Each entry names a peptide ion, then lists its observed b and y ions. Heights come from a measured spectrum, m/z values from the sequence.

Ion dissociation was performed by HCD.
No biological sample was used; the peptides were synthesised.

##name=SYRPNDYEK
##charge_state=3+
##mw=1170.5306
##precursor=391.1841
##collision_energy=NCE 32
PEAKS
- 147.113 = 100% y1
- 204.106 = 14% b3^2+
- 220.113 = 2% y3^2+
- 251.103 = 30% b2
- 276.155 = 28% y2
- 309.653 = 6% b5^2+
- 383.174 = 8% y6^2+
- 407.204 = 36% b3
- 439.219 = 48% y3
- 461.225 = 60% y7^2+
- 504.257 = 5% b4
- 542.757 = 47% y8^2+
- 554.246 = 18% y4
- 618.299 = 13% b5
- 668.289 = 11% y5
- 733.326 = 26% b6
- 765.341 = 22% y6
END

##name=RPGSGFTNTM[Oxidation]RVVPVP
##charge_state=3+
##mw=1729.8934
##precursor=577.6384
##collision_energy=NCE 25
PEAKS
- 116.071 = 55% y1
- 215.139 = 1% y2
- 312.192 = 4% y3
- 352.180 = 1% b7^2+
- 411.260 = 1% y4
- 459.725 = 1% b9^2+
- 602.305 = 1% b6
- 611.293 = 1% b11^2+
- 660.828 = 7% b12^2+
- 703.352 = 1% b7
- 710.362 = 47% b13^2+
- 710.866 = 38% y13^2+
- 758.888 = 1% b14^2+
- 808.422 = 100% b15^2+
- 914.513 = 1% y8
END

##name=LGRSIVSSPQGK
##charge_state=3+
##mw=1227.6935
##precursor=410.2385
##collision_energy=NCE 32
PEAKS
- 147.113 = 6% y1
- 171.113 = 1% b2
- 204.134 = 20% y2
- 207.627 = 1% b4^2+
- 215.126 = 13% y4^2+
- 258.642 = 2% y5^2+
- 264.169 = 2% b5^2+
- 302.158 = 1% y6^2+
- 327.214 = 6% b3
- 332.193 = 11% y3
- 357.219 = 1% b7^2+
- 414.246 = 33% b4
- 429.246 = 100% y4
- 516.278 = 24% y5
- 527.330 = 84% b5
- 558.312 = 13% y11^2+
- 603.310 = 67% y6
- 626.398 = 15% b6
- 702.378 = 6% y7
- 713.430 = 4% b7
- 800.462 = 2% b8
END

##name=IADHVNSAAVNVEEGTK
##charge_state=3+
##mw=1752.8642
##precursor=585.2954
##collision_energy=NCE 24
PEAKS
- 147.113 = 9% y1
- 185.128 = 5% b2
- 300.155 = 5% b3
- 305.182 = 6% y3
- 369.182 = 11% b7^2+
- 388.693 = 7% y7^2+
- 404.701 = 21% b8^2+
- 434.225 = 9% y4
- 438.227 = 20% y8^2+
- 440.220 = 27% b9^2+
- 489.754 = 9% b10^2+
- 536.283 = 9% b5
- 546.775 = 15% b11^2+
- 563.267 = 45% y5
- 596.309 = 6% b12^2+
- 650.326 = 5% b6
- 662.336 = 30% y6
- 737.358 = 11% b7
- 776.378 = 100% y7
- 785.379 = 5% y15^2+
- 808.395 = 21% b8
- 820.897 = 5% y16^2+
- 875.447 = 26% y8
- 879.432 = 88% b9
- 946.484 = 17% y9
- 978.500 = 11% b10
END

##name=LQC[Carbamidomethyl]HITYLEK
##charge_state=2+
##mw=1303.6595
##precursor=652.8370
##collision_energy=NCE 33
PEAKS
- 147.113 = 53% y1
- 242.150 = 58% b2
- 276.155 = 35% y2
- 377.189 = 2% b6^2+
- 389.239 = 25% y3
- 402.181 = 16% b3
- 452.250 = 11% y7^2+
- 458.721 = 2% b7^2+
- 515.263 = 7% b8^2+
- 532.266 = 33% y8^2+
- 539.240 = 29% b4
- 552.303 = 21% y4
- 596.295 = 7% y9^2+
- 652.324 = 36% b5
- 653.350 = 100% y5
- 753.371 = 19% b6
- 766.435 = 43% y6
- 903.493 = 49% y7
- 916.435 = 31% b7
- 1029.519 = 16% b8
- 1063.524 = 69% y8
- 1158.561 = 10% b9
END

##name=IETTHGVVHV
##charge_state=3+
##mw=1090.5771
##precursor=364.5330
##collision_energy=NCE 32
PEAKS
- 118.086 = 10% y1
- 243.134 = 10% b2
- 255.145 = 100% y2
- 324.185 = 64% y6^2+
- 344.182 = 3% b3
- 354.214 = 18% y3
- 374.709 = 17% y7^2+
- 425.233 = 7% y8^2+
- 453.282 = 5% y4
- 489.754 = 6% y9^2+
- 510.303 = 45% y5
- 647.362 = 24% y6
- 738.378 = 3% b7
- 748.410 = 8% y7
END

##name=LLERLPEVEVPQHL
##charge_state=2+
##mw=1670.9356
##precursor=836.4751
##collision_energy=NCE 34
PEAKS
- 227.175 = 4% b2
- 269.161 = 100% y2
- 356.218 = 1% b3
- 397.219 = 3% y3
- 426.253 = 2% b7^2+
- 475.787 = 3% b8^2+
- 494.272 = 42% y4
- 512.319 = 12% b4
- 524.277 = 1% y9^2+
- 540.308 = 7% b9^2+
- 589.843 = 1% b10^2+
- 593.341 = 6% y5
- 625.403 = 7% b5
- 638.369 = 1% b11^2+
- 658.870 = 1% y11^2+
- 722.383 = 1% y6
- 722.456 = 1% b6
- 723.391 = 1% y12^2+
- 770.928 = 3% b13^2+
- 779.933 = 4% y13^2+
- 821.452 = 1% y7
- 851.499 = 16% b7
- 950.567 = 9% b8
- 1047.547 = 2% y9
- 1079.609 = 91% b9
- 1160.631 = 1% y10
- 1178.678 = 47% b10
- 1275.731 = 1% b11
- 1403.789 = 35% b12
- 1445.775 = 1% y12
END

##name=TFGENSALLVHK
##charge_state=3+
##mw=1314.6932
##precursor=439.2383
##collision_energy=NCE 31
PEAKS
- 147.113 = 40% y1
- 248.666 = 6% y4^2+
- 249.123 = 23% b2
- 284.172 = 100% y2
- 383.240 = 51% y3
- 384.242 = 14% y7^2+
- 441.264 = 14% y8^2+
- 496.324 = 67% y4
- 505.785 = 4% y9^2+
- 534.296 = 33% y10^2+
- 607.830 = 14% y11^2+
- 609.408 = 81% y5
- 636.262 = 5% b6
- 680.445 = 44% y6
- 767.477 = 41% y7
- 881.520 = 36% y8
END

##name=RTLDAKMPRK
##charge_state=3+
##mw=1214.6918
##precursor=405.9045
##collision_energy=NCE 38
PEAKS
- 147.113 = 28% y1
- 258.156 = 10% b2
- 303.214 = 5% y2
- 371.240 = 12% b3
- 400.267 = 54% y3
- 486.267 = 100% b4
- 531.307 = 61% y4
- 557.304 = 11% b5
- 659.402 = 7% y5
- 685.399 = 9% b6
END

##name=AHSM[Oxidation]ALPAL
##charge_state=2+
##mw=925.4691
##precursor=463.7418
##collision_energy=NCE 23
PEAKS
- 132.102 = 19% y1
- 203.139 = 2% y2
- 209.103 = 1% b2
- 257.608 = 1% b5^2+
- 296.135 = 1% b3
- 300.192 = 78% y3
- 314.150 = 16% b6^2+
- 362.676 = 27% b7^2+
- 398.195 = 7% b8^2+
- 413.276 = 1% y4
- 443.171 = 2% b4
- 514.208 = 17% b5
- 627.292 = 100% b6
- 724.345 = 1% b7
- 795.382 = 34% b8
END

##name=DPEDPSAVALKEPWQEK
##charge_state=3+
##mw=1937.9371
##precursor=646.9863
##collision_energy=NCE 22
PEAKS
- 147.113 = 3% y1
- 213.087 = 20% b2
- 276.155 = 1% y2
- 342.130 = 19% b3
- 344.177 = 1% y5^2+
- 404.214 = 1% y3
- 408.698 = 1% y6^2+
- 457.157 = 35% b4
- 472.745 = 4% y7^2+
- 529.287 = 2% y8^2+
- 564.806 = 4% y9^2+
- 614.340 = 3% y10^2+
- 626.806 = 5% b12^2+
- 649.859 = 2% y11^2+
- 687.346 = 10% y5
- 693.375 = 5% y12^2+
- 712.278 = 2% b7
- 741.901 = 100% y13^2+
- 799.415 = 54% y14^2+
- 811.347 = 3% b8
- 816.389 = 7% y6
- 863.936 = 45% y15^2+
- 882.384 = 3% b9
- 912.462 = 1% y16^2+
- 944.484 = 4% y7
- 995.468 = 4% b10
- 1057.568 = 2% y8
- 1128.605 = 2% y9
END

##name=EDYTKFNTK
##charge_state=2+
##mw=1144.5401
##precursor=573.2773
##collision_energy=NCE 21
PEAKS
- 147.113 = 8% y1
- 245.077 = 28% b2
- 248.160 = 6% y2
- 362.203 = 6% y3
- 408.140 = 7% b3
- 451.243 = 100% y7^2+
- 508.756 = 42% y8^2+
- 509.188 = 11% b4
- 509.272 = 50% y4
- 637.367 = 26% y5
- 738.414 = 36% y6
- 784.351 = 5% b6
- 901.478 = 18% y7
- 999.442 = 6% b8
END